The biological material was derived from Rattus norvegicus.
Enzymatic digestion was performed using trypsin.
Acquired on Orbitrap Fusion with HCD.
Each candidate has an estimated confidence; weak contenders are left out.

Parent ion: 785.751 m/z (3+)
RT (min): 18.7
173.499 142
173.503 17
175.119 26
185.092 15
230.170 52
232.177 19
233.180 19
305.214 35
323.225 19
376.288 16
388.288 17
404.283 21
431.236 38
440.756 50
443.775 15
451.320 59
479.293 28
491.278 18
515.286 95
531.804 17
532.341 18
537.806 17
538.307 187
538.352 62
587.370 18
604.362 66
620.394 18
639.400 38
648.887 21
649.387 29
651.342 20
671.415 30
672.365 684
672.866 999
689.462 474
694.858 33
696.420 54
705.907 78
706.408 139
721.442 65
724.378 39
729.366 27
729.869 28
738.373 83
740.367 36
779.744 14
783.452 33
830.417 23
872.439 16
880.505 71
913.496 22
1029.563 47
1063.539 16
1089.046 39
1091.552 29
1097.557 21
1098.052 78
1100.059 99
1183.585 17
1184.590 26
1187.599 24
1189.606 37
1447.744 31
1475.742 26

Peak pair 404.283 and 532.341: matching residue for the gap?
Observed 128.058, residue mass 128.059, matched to glutamine (Q).

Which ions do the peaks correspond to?
y1 451.320; y2 538.352; y3 639.400; y4 696.420; y5 783.452; y6 880.505; y6^2 440.756; b1 404.283; b2 532.341; b6 1029.563; b6^2 515.286; b10^2 651.342; b11^2 694.858; b12 1475.742; b12^2 738.373; b14^2 830.417; b3-NH3 671.415; b12-H2O^2 729.366; a1 376.288; a12 1447.744; p-H2O^3 779.744; whole tag 305.214; b12-H2O^2 13C 729.869

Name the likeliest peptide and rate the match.
* [TMTpro]-VQRPEDASGGSSPSGTSK[TMTpro] (almost certain)

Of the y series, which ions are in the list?
y1, y2, y3, y4, y5 and y6.

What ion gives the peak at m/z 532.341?
m/z 532.341 represents b2, namely the first 2 residues (VQ), charge 1+.

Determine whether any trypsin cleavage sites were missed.
No missed sites.

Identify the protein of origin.
Ena/VASP-like protein (Evl, O08719), residues 239 to 256; number of other genes with the same peptide: 1.